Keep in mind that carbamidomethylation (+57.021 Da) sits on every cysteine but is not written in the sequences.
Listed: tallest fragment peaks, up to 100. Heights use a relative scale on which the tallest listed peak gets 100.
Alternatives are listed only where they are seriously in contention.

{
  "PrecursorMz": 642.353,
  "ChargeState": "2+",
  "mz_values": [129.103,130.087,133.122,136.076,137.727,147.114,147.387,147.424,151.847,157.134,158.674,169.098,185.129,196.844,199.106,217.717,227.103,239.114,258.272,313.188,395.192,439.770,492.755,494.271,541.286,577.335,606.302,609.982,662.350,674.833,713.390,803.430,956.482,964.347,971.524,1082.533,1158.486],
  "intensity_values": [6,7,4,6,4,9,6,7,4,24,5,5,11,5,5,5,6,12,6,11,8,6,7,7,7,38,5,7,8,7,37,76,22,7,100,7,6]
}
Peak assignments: {"147.114": "y1 +K", "577.335": "y5", "803.430": "y7 +PE", "971.524": "y9 +PA", "185.129": "b2 +AI", "313.188": "b3 +Q", "129.103": "y1-H2O", "130.087": "y1-NH3", "541.286": "y10-H2O(2+)", "157.134": "a2", "169.098": "int PA", "199.106": "int PE-CO", "227.103": "int PE", "395.192": "int PAPE", "136.076": "Imm-Y"}
Candidate sequences:
#1 AIQPAPEPAVYK (confidence 90%)
Modifications: none; Molecular formula: C60H94N14O17; Share of listed intensity explained: 63%; Bond coverage: 5 of 11; Source protein: Replication initiator 1-like (LOC113498783, A0A7E5W263); Protein positions: 732-743; Observed mass: 1282.691 Da; Order not shown by the fragments: A1-I2, P4-A5, P6-E7, P8-Y11

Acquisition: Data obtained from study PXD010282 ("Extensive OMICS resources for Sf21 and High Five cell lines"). Species listed for the study: Spodoptera frugiperda and Trichoplusia ni. Experimental condition: strain: High Five; material: cells; extract: tryptic peptides, high pH reversed-phase prefractionated; method: MaxQuant Andromeda peak list, HCD FTMS. The sample was digested using trypsin. Note that fragments of known charge are reported as if singly charged.